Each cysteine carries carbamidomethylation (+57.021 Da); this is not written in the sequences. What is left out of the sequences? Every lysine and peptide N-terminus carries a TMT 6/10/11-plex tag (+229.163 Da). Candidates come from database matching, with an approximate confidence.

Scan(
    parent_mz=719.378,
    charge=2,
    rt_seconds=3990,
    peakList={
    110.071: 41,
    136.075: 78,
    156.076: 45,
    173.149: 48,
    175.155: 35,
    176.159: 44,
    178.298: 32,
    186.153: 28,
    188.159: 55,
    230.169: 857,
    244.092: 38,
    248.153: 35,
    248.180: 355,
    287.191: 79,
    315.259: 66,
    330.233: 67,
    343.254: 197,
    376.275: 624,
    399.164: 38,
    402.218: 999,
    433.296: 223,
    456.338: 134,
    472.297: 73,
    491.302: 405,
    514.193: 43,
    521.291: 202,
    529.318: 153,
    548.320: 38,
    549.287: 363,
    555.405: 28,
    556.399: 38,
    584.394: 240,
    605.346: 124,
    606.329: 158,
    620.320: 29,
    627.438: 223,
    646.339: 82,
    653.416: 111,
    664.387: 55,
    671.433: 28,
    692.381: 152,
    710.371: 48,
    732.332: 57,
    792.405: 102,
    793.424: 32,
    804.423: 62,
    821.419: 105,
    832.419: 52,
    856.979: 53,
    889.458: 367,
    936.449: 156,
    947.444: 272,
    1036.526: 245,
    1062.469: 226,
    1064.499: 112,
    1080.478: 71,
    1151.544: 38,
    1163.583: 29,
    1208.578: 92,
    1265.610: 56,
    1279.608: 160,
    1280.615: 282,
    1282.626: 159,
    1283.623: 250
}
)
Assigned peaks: y1 +K 376.275, y2 +D 491.302, y3 +D 606.329, y4 +W 792.405, y5 +P 889.458, y6 +F 1036.526, y7 +D 1151.544, b1 +G 287.191, b2 +D 402.218, b3 +F 549.287, b4 +P 646.339, b5 +W 832.419, b6 +D 947.444, b7 +D 1062.469, a3 521.291, a5 804.423, precursor-H2O(2+) 710.371, internal PWD 399.164, internal PWDD 514.193, intact tag 230.169
First choice: GDFPWDDK (99%)
Mods: only the fixed ones; Formula: C61[13C]8H98N12[15N]2O19; Calculated mass: 1436.7342 Da; Explained intensity: 54%; Backbone bonds with an ion: 7 of 7; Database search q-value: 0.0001; From protein: Mitochondrial inner membrane m-AAA protease component AFG3L2 (Afg3l2, Q8JZQ2); Position in protein: 133-140; Taxon: Mus musculus

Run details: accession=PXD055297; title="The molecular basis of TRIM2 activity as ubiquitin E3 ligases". The study covers Homo sapiens and Mus musculus. Recorded for this sample: method: TMT isobaric labelling, high pH reversed-phase fractionation, nanoLC-MS/MS DDA; fraction: fraction 11. The digestion used trypsin. The data were collected using HCD fragmentation.